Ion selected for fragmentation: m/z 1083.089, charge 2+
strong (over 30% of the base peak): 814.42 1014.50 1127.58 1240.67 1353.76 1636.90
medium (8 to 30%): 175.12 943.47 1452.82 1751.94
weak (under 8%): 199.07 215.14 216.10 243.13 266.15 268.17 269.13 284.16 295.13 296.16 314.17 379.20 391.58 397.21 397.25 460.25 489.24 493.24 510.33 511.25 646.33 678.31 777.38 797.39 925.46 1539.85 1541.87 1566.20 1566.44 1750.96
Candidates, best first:
1) ELATNPSVLILAEPAWGLDR, 99%
Modifications: none
Monoisotopic mass: 2164.1528 Da
Backbone bonds with an ion: 15 of 19
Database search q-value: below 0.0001
Protein match: ABC transporter, ATP-binding protein (FUT82_03480, A0A0B7H0T4)
Location: 442-461
Order not fixed by the main ion series: E1-L2, P14-A15, G17-D19
Labelled peaks: 175.12 -> y1 | 215.14 -> a2 | 216.10 -> int. TN | 243.13 -> b2 | 266.15 -> int. PSV-H2O | 284.16 -> int. PSV | 296.16 -> b3-H2O | 314.17 -> b3 | 397.21 -> b4-H2O | 397.25 -> int. PSVL | 460.25 -> y4 | 510.33 -> int. PSVLI | 511.25 -> b5-H2O | 646.33 -> y5 | 797.39 -> y7-NH3 | 814.42 -> y7 | 925.46 -> y8-H2O | 943.47 -> y8 | 1014.50 -> y9 | 1127.58 -> y10 | 1240.67 -> y11 | 1353.76 -> y12 | 1452.82 -> y13 | 1539.85 -> y14 | 1636.90 -> y15 | 1750.96 -> y16

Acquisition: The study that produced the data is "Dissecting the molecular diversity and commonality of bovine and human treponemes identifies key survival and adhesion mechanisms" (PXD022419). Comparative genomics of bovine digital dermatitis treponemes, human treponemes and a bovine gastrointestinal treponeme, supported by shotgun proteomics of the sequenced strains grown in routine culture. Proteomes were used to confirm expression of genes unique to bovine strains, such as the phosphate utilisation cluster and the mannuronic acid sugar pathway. Recorded for this sample: organism: Treponema phagedenis; material: cell pellet. Proteins were cut into peptides with trypsin. Instrument of acquisition: Q Exactive.